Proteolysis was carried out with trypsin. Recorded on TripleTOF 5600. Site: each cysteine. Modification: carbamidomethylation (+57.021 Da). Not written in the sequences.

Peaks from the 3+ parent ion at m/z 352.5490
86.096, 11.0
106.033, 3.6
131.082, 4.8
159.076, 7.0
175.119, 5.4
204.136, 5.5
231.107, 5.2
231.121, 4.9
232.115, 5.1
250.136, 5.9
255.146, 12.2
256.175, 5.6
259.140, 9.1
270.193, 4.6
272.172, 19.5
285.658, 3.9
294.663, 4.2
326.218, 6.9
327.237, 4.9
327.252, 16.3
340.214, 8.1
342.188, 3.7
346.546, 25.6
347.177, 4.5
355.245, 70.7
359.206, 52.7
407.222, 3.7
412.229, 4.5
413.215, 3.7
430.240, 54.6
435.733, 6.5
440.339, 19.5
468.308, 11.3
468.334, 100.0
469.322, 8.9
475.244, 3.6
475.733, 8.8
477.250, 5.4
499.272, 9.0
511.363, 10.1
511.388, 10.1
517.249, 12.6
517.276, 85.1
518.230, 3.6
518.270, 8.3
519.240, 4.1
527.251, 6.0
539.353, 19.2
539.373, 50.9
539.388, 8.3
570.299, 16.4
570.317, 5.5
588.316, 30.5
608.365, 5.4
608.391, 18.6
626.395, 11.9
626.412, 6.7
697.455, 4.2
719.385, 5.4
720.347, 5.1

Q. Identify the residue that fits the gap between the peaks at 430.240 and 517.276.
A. Subtraction gives 87.036, which matches the residue mass of serine (S) (87.032).

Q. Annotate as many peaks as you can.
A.
* 175.119 = y1 +R
* 272.172 = y2 +P
* 359.206 = y3 +S
* 430.240 = y4 +A
* 517.276 = y5 +S
* 259.140 = y5++
* 588.316 = y6 +A
* 294.663 = y6++
* 256.175 = b2 +RV
* 355.245 = b3 +V
* 468.334 = b4 +L
* 539.373 = b5 +A
* 626.395 = b6 +S
* 255.146 = y2-NH3
* 412.229 = y4-H2O
* 413.215 = y4-NH3
* 499.272 = y5-H2O
* 250.136 = y5-H2O++
* 570.299 = y6-H2O
* 285.658 = y6-H2O++
* 608.391 = b6-H2O
* 340.214 = b7-H2O++
* 327.252 = a3
* 346.546 = p-H2O+++
* 131.082 = int(AS-CO)
* 159.076 = int(AS)
* 86.096 = imm L/I

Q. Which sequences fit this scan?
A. RVVLASASPR
Conf.: very high

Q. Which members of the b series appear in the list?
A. b2, b3, b4, b5 and b6.

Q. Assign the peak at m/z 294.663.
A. The ion y6++ gives the peak at m/z 294.663; it corresponds to the last 6 residues (ASASPR), charge 2+.

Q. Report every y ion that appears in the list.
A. y1, y2, y3, y4, y5 and y6.

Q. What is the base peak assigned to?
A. mz=468.334; ion=b4; description=the first 4 residues (RVVL), charge 1+